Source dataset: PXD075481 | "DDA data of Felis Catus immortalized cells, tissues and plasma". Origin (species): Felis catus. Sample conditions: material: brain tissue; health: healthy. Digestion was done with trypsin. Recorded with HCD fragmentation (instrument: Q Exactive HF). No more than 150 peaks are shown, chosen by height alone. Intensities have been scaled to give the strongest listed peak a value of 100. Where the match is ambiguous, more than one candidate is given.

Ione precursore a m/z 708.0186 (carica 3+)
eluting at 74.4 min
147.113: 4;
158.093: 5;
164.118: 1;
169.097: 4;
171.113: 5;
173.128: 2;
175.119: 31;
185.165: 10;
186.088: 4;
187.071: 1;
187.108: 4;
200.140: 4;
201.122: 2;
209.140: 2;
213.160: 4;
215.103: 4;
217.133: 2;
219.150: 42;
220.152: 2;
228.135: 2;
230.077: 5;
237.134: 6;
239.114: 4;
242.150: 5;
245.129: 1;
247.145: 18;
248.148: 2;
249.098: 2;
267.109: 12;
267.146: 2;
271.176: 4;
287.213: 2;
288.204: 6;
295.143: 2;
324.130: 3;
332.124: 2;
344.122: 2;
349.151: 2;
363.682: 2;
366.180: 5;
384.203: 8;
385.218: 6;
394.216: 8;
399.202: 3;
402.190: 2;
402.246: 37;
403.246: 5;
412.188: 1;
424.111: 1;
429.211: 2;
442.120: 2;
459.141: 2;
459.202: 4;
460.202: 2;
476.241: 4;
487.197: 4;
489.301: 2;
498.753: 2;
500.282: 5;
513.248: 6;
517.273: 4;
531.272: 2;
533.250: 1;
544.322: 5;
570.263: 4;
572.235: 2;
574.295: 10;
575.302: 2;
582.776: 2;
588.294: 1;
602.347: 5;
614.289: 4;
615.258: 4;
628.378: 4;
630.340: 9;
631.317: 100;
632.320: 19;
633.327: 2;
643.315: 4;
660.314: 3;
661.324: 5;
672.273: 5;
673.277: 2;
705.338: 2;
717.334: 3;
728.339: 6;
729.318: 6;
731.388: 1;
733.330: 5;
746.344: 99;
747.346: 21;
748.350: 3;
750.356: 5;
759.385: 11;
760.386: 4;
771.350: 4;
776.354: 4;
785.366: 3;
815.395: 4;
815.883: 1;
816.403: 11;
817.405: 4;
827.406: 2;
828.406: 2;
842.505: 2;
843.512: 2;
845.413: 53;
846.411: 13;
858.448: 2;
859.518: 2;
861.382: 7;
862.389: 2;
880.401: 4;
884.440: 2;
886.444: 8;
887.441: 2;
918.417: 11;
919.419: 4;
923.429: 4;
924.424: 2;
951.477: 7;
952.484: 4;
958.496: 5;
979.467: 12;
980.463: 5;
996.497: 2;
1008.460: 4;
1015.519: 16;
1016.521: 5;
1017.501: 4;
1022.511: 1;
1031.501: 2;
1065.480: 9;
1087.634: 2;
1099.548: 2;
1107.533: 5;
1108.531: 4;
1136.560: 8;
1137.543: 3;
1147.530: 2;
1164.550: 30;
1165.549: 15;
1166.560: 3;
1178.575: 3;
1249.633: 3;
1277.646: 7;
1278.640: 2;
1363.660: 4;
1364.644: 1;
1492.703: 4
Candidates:
* VFFVHEGYQGLVDGGDNIR (prob. 0.99)
Molecular formula: C96H140N26O29 | Calculated mass: 2121.0280 Da | Error: +2.8 ppm | From protein: ATP-dependent 6-phosphofructokinase (PFKM, A0ABI8AH60) | Protein positions: 125-143 | Protein's organism: Felis catus | Precursor neutral mass: 2121.034 Da
Identified fragments:
- 158.093: y1-NH3
- 171.113: GL internal
- 175.119: y1
- 185.165: LV-CO internal
- 186.088: QG internal
- 187.071: EG internal
- 187.108: VD-CO internal
- 200.140: NI-CO internal
- 209.140: VH-CO internal
- 213.160: LV internal
- 215.103: VD internal
- 219.150: a2
- 220.152: a2 iso1
- 228.135: NI internal
- 230.077: DN internal
- 237.134: VH internal
- 239.114: HE-CO internal
- 247.145: b2
- 248.148: b2 iso1
- 249.098: HE-H2O internal
- 267.109: HE internal
- 271.176: y2-NH3
- 288.204: y2
- 295.143: FF internal
- 324.130: HEG internal
- 344.122: GGDN internal
- 349.151: GYQ internal
- 366.180: VHE internal
- 384.203: FVH internal
- 385.218: y3-NH3
- 394.216: b3
- 402.246: y3
- 403.246: y3 iso1
- 487.197: HEGY internal
- 513.248: FVHE internal
- 517.273: y4
- 531.272: FFVH internal
- 574.295: y5
- 575.302: y5 iso1
- 582.776: b10++
- 602.347: a5
- 614.289: y6-NH3
- 630.340: b5
- 631.317: y6
- 632.320: y6 iso1
- 633.327: y6 iso2
- 728.339: y7-H2O
- 729.318: y7-NH3
- 731.388: a6
- 746.344: y7
- 747.346: y7 iso1
- 748.350: y7 iso2
- 759.385: b6
- 760.386: b6 iso1
- 816.403: b7
- 817.405: b7 iso1
- 827.406: y8-H2O
- 828.406: y8-H2O iso1
- 845.413: y8
- 846.411: y8 iso1
- 951.477: a8
- 952.484: a8 iso1
- 958.496: y9
- 979.467: b8
- 980.463: b8 iso1
- 1015.519: y10
- 1016.521: y10 iso1
- 1107.533: b9
- 1108.531: b9 iso1
- 1136.560: a10
- 1147.530: b10-NH3
- 1164.550: b10
- 1165.549: b10 iso1
- 1166.560: b10 iso2
- 1363.660: y13
- 1492.703: y14